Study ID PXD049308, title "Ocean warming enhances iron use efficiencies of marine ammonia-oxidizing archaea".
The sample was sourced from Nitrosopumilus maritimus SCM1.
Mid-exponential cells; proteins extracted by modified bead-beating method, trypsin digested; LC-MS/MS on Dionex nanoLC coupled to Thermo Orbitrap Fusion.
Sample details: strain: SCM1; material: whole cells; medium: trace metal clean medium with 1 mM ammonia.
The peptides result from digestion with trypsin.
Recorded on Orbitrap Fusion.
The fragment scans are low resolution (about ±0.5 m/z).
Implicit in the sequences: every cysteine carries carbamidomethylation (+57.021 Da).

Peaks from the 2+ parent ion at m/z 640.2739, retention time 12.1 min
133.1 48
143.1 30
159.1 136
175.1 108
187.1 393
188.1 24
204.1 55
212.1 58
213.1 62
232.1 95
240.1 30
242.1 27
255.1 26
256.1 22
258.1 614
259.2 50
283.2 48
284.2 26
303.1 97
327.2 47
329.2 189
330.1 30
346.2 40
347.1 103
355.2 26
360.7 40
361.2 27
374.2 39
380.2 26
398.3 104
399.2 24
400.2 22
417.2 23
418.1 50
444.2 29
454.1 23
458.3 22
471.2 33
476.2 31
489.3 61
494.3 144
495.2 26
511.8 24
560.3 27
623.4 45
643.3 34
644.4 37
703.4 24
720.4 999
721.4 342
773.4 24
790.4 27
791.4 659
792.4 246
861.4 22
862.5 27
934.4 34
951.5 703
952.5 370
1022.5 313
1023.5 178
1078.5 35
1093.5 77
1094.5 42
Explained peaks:
mz,ion
159.1,a2
175.1,y1
187.1,b2
240.1,b3-H2O
258.1,b3
329.2,b4
347.1,y3
360.7,y6 2+
471.2,b5-H2O
489.3,b5
494.3,y4
495.2,y4 isotope
511.8,y9 2+
560.3,b6
623.4,y5
703.4,y6-NH3
720.4,y6
721.4,y6 isotope
773.4,y7-H2O
791.4,y7
792.4,y7 isotope
934.4,y8-NH3
951.5,y8
952.5,y8 isotope
1022.5,y9
1023.5,y9 isotope
1093.5,y10
1094.5,y10 isotope
Call: DAAACAPEFGDR
How sure: very high
Formula: C52H78N16O20S
Intensity explained: 81%
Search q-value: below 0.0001
From protein: Delta-aminolevulinic acid dehydratase (Nmar_0509, A9A1Z2)
Position in protein: 207-218
Observed mass: 1278.533 Da
Stretches of unproven order: D1-A2, G10-D11